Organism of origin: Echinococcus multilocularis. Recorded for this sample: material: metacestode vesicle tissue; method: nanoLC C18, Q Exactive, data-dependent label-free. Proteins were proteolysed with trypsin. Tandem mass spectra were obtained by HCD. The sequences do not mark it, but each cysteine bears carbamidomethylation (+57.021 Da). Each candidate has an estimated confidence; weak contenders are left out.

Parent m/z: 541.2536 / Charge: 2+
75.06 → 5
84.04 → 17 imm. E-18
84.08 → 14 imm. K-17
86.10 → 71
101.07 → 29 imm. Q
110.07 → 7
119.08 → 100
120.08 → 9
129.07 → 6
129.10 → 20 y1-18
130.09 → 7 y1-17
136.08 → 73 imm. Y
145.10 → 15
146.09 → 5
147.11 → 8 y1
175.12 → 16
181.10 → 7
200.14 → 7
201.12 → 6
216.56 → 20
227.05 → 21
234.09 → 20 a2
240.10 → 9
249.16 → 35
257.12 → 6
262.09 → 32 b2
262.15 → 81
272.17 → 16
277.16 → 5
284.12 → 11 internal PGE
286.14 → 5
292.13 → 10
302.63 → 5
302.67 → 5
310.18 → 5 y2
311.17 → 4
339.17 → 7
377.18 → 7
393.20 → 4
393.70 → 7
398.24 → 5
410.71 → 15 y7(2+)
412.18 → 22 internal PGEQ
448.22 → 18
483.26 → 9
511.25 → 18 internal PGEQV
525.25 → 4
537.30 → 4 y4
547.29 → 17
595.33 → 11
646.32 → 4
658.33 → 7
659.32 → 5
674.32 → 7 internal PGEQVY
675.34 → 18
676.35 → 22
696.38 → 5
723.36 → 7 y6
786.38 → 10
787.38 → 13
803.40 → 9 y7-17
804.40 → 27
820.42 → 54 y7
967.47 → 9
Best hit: TCPGEQVYK (99%)
Precursor error: +1.5 ppm; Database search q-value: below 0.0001; Taxon: Echinococcus multilocularis; Measured neutral mass: 1080.493 Da; Order not shown by the fragments: T1-C2, G4-E5, Q6-V7